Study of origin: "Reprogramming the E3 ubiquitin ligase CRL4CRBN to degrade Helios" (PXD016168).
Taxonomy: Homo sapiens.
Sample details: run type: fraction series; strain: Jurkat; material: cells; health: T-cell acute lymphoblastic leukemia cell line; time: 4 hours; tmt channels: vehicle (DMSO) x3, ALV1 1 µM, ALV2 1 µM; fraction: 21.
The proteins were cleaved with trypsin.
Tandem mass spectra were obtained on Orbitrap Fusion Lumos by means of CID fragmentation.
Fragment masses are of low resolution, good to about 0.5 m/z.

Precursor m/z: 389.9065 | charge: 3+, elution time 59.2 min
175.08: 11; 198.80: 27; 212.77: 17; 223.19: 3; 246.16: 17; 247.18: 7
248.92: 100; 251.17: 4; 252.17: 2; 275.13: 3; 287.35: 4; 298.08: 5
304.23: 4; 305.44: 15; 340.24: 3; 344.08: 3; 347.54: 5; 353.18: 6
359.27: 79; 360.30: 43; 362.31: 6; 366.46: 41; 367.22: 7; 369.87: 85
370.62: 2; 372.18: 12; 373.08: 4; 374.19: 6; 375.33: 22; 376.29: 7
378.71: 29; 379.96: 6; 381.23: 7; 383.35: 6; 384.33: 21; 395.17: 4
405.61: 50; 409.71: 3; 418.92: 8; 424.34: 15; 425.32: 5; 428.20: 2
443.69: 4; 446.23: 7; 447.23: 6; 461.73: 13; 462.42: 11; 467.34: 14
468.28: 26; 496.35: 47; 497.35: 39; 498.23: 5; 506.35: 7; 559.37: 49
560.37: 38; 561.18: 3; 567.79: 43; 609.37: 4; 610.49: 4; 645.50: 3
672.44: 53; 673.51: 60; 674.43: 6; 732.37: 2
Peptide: (+229.16)-ESLLHLAR, very strong, 99%
Mods: a TMT 6/10/11-plex tag on the N-terminus
Chemical formula: C49[13C]4H91N14[15N]O14
Calculated monoisotopic mass: 1166.6974 Da
Precursor mass error: +0.2 ppm
Explained intensity: 41%
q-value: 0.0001
Protein: EF-hand calcium-binding domain-containing protein 4B (CRACR2A, Q9BSW2)
Position in protein: 697-704
Taxon: Homo sapiens
Precursor neutral mass: 1166.698 Da
Stretches of unproven order: E1-S2, H5-L6
Identified fragments:
mz,ion
175.08,y1 +R
246.16,y2 +A
496.35,y4 +HL
248.92,y4^2+
609.37,y5 +L
305.44,y5^2+
446.23,b2 +(+229.16)-ES
559.37,b3 +L
672.44,b4 +L
461.73,b6^2+ +HL
359.27,y3 or b1
405.61,y7^2+ or b5^2+
384.33,precursor-H2O^3+